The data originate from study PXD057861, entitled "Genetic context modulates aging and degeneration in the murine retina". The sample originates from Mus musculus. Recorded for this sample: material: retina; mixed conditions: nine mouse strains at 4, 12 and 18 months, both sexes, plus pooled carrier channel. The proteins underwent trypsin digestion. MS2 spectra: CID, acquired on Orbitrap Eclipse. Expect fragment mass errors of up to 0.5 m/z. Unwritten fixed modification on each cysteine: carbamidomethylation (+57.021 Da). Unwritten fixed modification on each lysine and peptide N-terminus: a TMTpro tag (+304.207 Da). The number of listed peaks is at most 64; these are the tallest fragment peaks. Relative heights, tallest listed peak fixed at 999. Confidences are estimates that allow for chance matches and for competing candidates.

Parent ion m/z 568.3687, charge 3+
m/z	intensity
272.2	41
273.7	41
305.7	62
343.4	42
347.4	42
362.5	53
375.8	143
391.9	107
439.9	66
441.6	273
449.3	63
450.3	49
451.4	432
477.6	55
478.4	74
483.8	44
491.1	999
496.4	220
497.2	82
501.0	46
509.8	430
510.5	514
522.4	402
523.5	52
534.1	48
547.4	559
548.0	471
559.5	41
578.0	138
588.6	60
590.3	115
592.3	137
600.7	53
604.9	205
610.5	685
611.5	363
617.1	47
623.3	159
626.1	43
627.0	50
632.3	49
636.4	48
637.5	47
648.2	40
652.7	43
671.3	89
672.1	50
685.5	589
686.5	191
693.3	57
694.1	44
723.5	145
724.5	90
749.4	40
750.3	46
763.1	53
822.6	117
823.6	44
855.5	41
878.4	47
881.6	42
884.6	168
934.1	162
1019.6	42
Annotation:
272.2 y2
305.7 y5++
362.5 y6++
391.9 b5++
441.6 b6++
491.1 b7++
496.4 y4-NH3
497.2 y4-NH3 isotope
509.8 y9++
547.4 b8++
610.5 y5
611.5 y5 isotope
685.5 b4
686.5 b4 isotope
723.5 y6
822.6 y7
823.6 y7 isotope
881.6 b6
Match: APVLPVVLPLQPR (99%)
Calculated monoisotopic mass: 1702.0830 Da | Matched intensity: 51%